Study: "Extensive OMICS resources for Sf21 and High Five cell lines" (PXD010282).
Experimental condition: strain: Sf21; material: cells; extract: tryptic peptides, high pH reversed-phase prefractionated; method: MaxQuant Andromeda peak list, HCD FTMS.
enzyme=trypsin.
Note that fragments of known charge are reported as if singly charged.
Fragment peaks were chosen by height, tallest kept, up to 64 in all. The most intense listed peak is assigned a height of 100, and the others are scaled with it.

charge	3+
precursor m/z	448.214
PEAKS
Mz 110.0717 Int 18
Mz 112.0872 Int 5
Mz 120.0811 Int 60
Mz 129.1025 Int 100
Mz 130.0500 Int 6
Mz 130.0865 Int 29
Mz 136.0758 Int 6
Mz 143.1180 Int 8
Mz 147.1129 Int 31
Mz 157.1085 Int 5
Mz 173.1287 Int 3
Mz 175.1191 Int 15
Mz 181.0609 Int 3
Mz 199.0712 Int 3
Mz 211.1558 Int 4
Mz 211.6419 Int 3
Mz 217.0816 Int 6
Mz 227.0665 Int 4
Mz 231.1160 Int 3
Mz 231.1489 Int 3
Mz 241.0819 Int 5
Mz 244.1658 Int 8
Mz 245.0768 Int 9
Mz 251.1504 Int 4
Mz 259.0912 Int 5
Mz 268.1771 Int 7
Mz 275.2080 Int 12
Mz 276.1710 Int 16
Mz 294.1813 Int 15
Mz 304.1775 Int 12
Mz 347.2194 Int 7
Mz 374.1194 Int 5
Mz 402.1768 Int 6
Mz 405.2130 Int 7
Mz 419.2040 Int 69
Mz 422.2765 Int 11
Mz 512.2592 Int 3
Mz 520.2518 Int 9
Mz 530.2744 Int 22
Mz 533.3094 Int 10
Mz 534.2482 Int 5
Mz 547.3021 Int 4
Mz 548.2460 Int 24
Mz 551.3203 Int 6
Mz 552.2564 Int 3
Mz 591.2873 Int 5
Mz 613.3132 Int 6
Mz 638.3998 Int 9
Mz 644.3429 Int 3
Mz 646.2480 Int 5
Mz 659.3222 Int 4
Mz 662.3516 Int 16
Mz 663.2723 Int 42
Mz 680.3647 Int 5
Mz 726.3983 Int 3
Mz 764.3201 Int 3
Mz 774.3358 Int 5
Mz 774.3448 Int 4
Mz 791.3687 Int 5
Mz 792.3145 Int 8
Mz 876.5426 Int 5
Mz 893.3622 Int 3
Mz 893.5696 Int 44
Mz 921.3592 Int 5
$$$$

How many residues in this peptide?
Peptide length = 10 residues.

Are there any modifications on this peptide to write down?
Nope.

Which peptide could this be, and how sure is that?
- RFDEDEEFKK (prob. 99%)

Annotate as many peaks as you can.
imm(R-NH3) = 112.0872; imm(F) = 120.0811; y1-H2O = 129.1025; y1-NH3 = 130.0865; y1 = 147.1129; y3++ = 211.6419; DE-CO internal = 217.0816; DE-H2O internal = 227.0665; EE-H2O internal = 241.0819; DE internal = 245.0768; EE internal = 259.0912; y2 = 275.2080; FK internal = 276.1710; b2 = 304.1775; EDE internal = 374.1194; b3-NH3 = 402.1768; EFK internal = 405.2130; b3 = 419.2040; y3 = 422.2765; a4 = 520.2518; y4-H2O = 533.3094; b4 = 548.2460; y4 = 551.3203; b5-NH3 = 646.2480; y5-H2O = 662.3516; b5 = 663.2723; y5 = 680.3647; a6 = 764.3201; b6 = 792.3145; a7 = 893.3622; b7 = 921.3592

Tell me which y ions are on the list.
y1, y2, y3, y4 and y5.